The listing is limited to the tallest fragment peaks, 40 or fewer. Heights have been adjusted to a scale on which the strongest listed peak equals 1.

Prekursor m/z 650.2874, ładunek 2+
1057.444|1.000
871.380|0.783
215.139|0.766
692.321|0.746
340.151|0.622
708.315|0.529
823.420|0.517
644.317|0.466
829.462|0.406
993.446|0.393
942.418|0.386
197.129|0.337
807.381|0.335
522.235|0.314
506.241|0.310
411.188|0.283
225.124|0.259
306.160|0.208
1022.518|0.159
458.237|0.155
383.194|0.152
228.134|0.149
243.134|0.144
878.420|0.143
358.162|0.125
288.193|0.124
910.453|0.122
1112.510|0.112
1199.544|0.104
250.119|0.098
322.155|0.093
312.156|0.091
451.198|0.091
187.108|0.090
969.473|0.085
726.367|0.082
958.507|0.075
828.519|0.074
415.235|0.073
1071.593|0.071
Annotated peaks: 322.155 -> y2 +M[Oxidation]R, 451.198 -> y3 +E, 522.235 -> y4 +A, 708.315 -> y5 +W, 871.380 -> y6 +Y, 942.418 -> y7 +A, 1057.444 -> y8 +D, 243.134 -> b2 +EL, 358.162 -> b3 +D, 458.237 -> y4-CH4SO, 644.317 -> y5-CH4SO, 807.381 -> y6-CH4SO, 878.420 -> y7-CH4SO, 993.446 -> y8-CH4SO, 225.124 -> b2-H2O, 340.151 -> b3-H2O, 411.188 -> b4-H2O, 215.139 -> a2
Suggested sequence: ELDAYWAEM[Oxidation]R
ID confidence: 99%
Modified residues: oxidation on M9
Monoisotopic mass: 1298.5601 Da
Order not shown by the fragments: E1-L2, M9-R10

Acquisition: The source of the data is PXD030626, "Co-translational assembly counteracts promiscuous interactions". Source species: Saccharomyces cerevisiae. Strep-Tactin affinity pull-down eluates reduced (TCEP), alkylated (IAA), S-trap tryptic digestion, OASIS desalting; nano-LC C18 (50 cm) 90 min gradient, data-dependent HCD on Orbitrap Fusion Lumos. Conditions of this sample: material: affinity pull-down eluate. Peptides were generated by digestion with trypsin. The instrument used was Orbitrap Fusion Lumos. Charge deconvolution was applied to those fragments whose charge was readable.